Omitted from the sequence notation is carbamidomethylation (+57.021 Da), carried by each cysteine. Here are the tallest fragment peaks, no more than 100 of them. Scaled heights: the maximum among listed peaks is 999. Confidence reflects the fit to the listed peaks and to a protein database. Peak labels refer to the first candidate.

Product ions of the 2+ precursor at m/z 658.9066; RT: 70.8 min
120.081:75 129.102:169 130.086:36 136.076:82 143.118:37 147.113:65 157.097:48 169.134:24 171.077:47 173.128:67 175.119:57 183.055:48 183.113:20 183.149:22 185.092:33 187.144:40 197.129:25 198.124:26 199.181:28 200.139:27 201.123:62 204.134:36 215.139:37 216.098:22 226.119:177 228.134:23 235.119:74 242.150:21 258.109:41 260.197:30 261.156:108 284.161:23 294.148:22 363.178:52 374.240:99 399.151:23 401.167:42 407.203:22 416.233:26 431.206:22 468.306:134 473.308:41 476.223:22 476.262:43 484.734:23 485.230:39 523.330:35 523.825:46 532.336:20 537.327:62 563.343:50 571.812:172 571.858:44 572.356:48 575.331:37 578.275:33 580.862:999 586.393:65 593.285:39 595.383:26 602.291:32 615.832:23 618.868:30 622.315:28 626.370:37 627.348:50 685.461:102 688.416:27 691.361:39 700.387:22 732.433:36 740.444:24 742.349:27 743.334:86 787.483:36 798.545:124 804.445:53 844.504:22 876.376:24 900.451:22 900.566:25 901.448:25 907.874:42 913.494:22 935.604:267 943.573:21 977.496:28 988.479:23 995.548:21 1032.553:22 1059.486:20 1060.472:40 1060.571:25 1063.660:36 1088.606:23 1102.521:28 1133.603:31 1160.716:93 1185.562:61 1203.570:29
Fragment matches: a2 = 129.102, y1-NH3 = 130.086, y1 = 147.113, b2 = 157.097, int(VP-CO) = 169.134, int(VP) = 197.129, int(PQ-CO) = 198.124, y2 = 204.134, int(PQ) = 226.119, int(LGG) = 228.134, y3 = 261.156, int(PQH) = 363.178, y4 = 374.240, y9^2 = 468.306, y5 = 473.308, int(PQHL) = 476.262, y10-NH3^2 = 523.825, y10^2 = 532.336, int(PQHLV) = 575.331, y11^2 = 580.862, y6 = 586.393, y7 = 685.461, int(PQHLVL) = 688.416, y8 = 798.545, b8 = 844.504, y9 = 935.604, b9 = 943.573, y10 = 1063.660, y11 = 1160.716
Rank 1: GVPQHLVLVLGGK
Probability: 99%
Other possibilities: n/a
Chemical formula: C61H105N17O15
Monoisotopic mass: 1315.7976 Da
Precursor mass error: +0.8 ppm
Bonds covered: 11 of 12
From protein: Collagen alpha-3(VI) chain (COL6A3, P12111)
Cleavage: one end was not made by the enzyme
Order taken from the database: G1-V2

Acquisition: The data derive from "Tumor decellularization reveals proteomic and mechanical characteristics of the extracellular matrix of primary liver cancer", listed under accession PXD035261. The analysed material came from Homo sapiens. Proteins were proteolysed with trypsin. Peptides were fragmented with HCD and the spectra were recorded on Orbitrap Fusion Lumos.